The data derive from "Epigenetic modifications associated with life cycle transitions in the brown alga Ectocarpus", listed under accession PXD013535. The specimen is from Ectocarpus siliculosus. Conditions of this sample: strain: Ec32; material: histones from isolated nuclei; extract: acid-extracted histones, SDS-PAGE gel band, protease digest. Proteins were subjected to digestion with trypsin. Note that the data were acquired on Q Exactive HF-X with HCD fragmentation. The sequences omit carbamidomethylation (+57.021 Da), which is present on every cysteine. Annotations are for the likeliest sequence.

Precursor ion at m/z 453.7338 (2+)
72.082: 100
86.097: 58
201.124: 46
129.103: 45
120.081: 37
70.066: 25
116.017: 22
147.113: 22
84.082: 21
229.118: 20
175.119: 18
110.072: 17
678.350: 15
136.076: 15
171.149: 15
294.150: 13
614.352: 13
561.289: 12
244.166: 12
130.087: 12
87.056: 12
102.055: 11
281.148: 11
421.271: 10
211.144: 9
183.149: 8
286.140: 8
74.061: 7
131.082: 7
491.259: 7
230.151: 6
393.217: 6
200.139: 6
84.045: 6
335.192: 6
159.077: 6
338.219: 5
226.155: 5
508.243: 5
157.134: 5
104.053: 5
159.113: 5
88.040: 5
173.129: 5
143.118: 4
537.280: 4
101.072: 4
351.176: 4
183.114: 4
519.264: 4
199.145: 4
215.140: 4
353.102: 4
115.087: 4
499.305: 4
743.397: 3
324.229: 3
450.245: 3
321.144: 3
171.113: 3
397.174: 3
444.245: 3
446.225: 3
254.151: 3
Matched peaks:
mz,ion
147.113,y1 +K
294.150,y2 +M(ox)
393.217,y3 +V
508.243,y4 +D
678.350,y6 +GL
229.118,b2 +VE
286.140,b3 +G
129.103,y1-H2O
130.087,y1-NH3
230.151,y2-CH4SO
444.245,y4-CH4SO
614.352,y6-CH4SO
743.397,y7-CH4SO
201.124,a2
143.118,int(GL-CO)
171.113,int(GL)
72.082,immonium V
84.045,immonium E-H2O
84.082,immonium K-NH3
86.097,immonium L/I
88.040,immonium D
102.055,immonium E
104.053,immonium M
Proposed peptide: VEGLDVM(ox)K
Match confidence: firm
Mods: oxidation on M7
Chemical formula: C38H67N9O14S
Monoisotopic mass: 905.4528 Da
Explained intensity: 56%
Bond coverage: 6 of 7
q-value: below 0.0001
Taxon: Ectocarpus siliculosus
Precursor neutral mass: 905.453 Da
Further peaks fit a co-eluting peptide: GVHGVSFNPESTK/3 at m/z 453.56, with y3 335.192, b4 351.176, b5 450.245, b6 537.280, y5 561.289